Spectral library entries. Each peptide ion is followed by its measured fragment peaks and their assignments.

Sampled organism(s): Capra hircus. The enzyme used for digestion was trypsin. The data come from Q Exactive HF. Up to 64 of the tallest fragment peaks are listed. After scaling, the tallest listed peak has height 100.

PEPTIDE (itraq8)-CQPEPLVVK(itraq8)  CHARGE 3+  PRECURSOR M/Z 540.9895
101.071 11 imm Q
127.087 3
129.102 3
130.086 3
141.093 5
141.104 3
143.104 7
145.100 11
147.109 12
149.117 3
153.107 14
155.082 5
159.104 4
163.112 3
171.149 6
172.109 4
183.149 36 int. PL-CO
199.108 16 int. PE-CO
201.182 24
203.184 16
204.615 3
209.093 4 int. PE-H2O
211.144 29 int. PL
215.121 4
219.192 24
221.194 15
227.103 24 int. PE
227.410 4
233.134 4
251.649 3
254.646 5
268.642 9
283.141 7
305.209 9 intact tag
310.213 9 int. PLV
317.169 5
318.094 3
332.200 4
374.232 13
392.241 9
408.218 31 b1
425.243 7
450.310 5
451.315 56 y1
477.333 3
487.311 3
502.289 6
505.325 14
508.282 14 a2
519.254 4 b2-NH3
535.275 6
536.277 100 b2
550.383 34 y2
564.400 6
618.405 7
649.454 15 y3
732.459 4
734.382 11
762.374 40 b4
762.534 4 y4
776.477 5
859.595 8 y5
944.520 5
972.512 6 b6
P(correct): 99%

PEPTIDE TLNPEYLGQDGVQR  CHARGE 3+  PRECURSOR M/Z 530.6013
101.071 34 imm Q
102.055 8 imm E
110.071 22
112.087 6 imm R-NH3
129.066 9
129.102 10
136.076 68 imm Y
143.118 5 int. LG-CO
145.100 5
147.109 6
153.107 4
154.061 5
158.092 10 y1-NH3
169.061 5
171.112 4 int. LG
175.119 50 y1
186.087 9 int. GQ
187.144 100 a2
195.077 13
199.108 22 int. PE-CO
201.181 8
203.184 6
212.103 22 int. NP
215.139 28 b2
219.191 6
221.637 7
226.119 7
227.103 55 int. PE
228.134 6 int. LN
244.129 5
249.160 8
268.140 7
269.125 10
284.088 5
286.151 23 y2-NH3
303.177 26 y2
305.210 5
306.109 5
307.092 8
323.133 5 int. NPE-H2O
324.119 12
329.182 14 b3
337.152 6
341.147 18 int. NPE
342.675 7 y6-H2O 2+
355.161 5
390.166 28 int. PEY
396.753 6
402.247 7 y3
442.247 8
451.318 5
459.267 86 y4
502.332 8
504.207 4 int. NPEY
538.247 5 b5-NH3
574.295 43 y5
643.339 4
685.325 11 y6-NH3
702.350 12 y6
718.338 5 b6
742.348 14 y7-NH3
759.373 47 y7
872.456 10 y8
1035.527 8 y9
P(correct): 99%